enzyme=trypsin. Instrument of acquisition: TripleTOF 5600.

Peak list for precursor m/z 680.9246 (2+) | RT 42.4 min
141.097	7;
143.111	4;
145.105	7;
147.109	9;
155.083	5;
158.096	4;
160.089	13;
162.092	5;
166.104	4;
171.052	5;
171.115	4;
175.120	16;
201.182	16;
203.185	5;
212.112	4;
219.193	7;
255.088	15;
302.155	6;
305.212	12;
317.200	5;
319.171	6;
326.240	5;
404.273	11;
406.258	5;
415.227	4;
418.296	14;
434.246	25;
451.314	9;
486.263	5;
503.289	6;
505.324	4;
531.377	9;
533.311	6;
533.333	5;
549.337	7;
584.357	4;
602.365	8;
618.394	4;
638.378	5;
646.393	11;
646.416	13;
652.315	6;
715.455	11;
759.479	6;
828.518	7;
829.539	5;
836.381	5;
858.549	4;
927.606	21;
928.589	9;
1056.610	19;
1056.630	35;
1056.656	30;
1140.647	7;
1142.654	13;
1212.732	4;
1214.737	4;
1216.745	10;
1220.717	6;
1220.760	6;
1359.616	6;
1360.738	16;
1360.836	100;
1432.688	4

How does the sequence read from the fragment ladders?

With a charge of 2+, the precursor at m/z 680.9246 amounts to 1359.835 Da as a neutral molecule.

Series: y; read from: C-terminus; start: water plus a proton (19.018):
y1 175.120: +156.102 = R
y3 319.171: +144.051 = maybe G + S; order not shown
y5 503.289: +184.118 = maybe A + L/I; order not shown
y6 602.365: +99.076 = V
y7 715.455: +113.090 = L/I
y9 927.606: +212.151 = maybe L/I + V; order not shown
Spacing between the final y ion and MH+: 433.24 = E with the terminal +304.21

Reading the b ions from the N-terminus, with a proton (1.007) as the start:
b2 533.333: +532.326 = maybe D + L/I, or E + V, after taking off the terminal +304.21; order not shown
b3 646.416: +113.083 = L/I
b5 858.549: +212.133 = maybe L/I + V; order not shown

From b 533.333, y 927.606 and the neutral mass: 99.09 = V

The steps fix [+304.2054]-EVLLV[gap 184.118][gap 144.051]R, where a mass stands for residues that they leave open. Read L as L or I.

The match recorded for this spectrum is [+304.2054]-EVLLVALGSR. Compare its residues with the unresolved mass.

The gap of 184.118 is AL, calculated 184.121.
The gap of 144.051 is GS, calculated 144.053.
The peptide's calculated mass is 1359.839 Da.

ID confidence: very strong, 99%
Fragment matches:
m/z 175.120: y1
m/z 305.212: whole tag
m/z 319.171: y3
m/z 406.258: a1
m/z 415.227: y4-NH3
m/z 486.263: y5-NH3
m/z 503.289: y5
m/z 505.324: a2
m/z 533.333: b2
m/z 584.357: y6-H2O
m/z 602.365: y6
m/z 646.416: b3
m/z 715.455: y7
m/z 759.479: b4
m/z 828.518: y8
m/z 858.549: b5
m/z 927.606: y9